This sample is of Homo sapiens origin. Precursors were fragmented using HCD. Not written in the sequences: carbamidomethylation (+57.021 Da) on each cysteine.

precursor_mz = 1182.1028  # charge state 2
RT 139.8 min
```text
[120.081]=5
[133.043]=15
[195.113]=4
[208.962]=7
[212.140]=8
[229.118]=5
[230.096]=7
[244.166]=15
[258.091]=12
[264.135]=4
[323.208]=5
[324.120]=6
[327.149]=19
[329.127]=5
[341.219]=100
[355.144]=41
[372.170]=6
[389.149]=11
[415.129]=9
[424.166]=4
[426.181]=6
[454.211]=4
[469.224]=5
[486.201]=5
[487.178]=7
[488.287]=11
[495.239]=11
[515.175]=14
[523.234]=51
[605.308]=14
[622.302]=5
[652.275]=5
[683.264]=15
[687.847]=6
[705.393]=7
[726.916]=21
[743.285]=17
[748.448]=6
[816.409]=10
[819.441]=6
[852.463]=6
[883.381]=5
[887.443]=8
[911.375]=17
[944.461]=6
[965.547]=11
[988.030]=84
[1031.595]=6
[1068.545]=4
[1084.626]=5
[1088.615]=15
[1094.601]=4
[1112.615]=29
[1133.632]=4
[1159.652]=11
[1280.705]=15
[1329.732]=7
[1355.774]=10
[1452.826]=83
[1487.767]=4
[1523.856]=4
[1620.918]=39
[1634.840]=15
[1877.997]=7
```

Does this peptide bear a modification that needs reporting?
No, none.

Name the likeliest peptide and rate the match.
VECPPCPAPPVAGPSVFLFPPK
ID confidence: firm, 99%

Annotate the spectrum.
imm. F at 120.081, imm. C(cam) at 133.043, internal PP at 195.113, b2 at 229.118, internal CP-CO at 230.096, y2 at 244.166, internal CP at 258.091, y3-H2O at 323.208, internal CPA at 329.127, y3 at 341.219, internal CPP at 355.144, b3 at 389.149, internal PCPA at 426.181, b4 at 486.201, y4 at 488.287, internal CPPC at 515.175, internal PPCPA at 523.234, y14^2 at 726.916, b6 at 743.285, a8 at 883.381, b8 at 911.375, y19^2 at 988.030, y9 at 1031.595, y10 at 1088.615, y11 at 1159.652, y13 at 1355.774, y14 at 1452.826, y15 at 1523.856, y16 at 1620.918, y18 at 1877.997

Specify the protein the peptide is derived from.
Immunoglobulin heavy constant gamma 2 (IGHG2, P01859), residues 104 to 125.

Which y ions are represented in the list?
y2, y3, y4, y9, y10, y11, y13, y14, y15, y16, y18 and y19.

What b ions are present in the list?
b2, b3, b4, b6 and b8.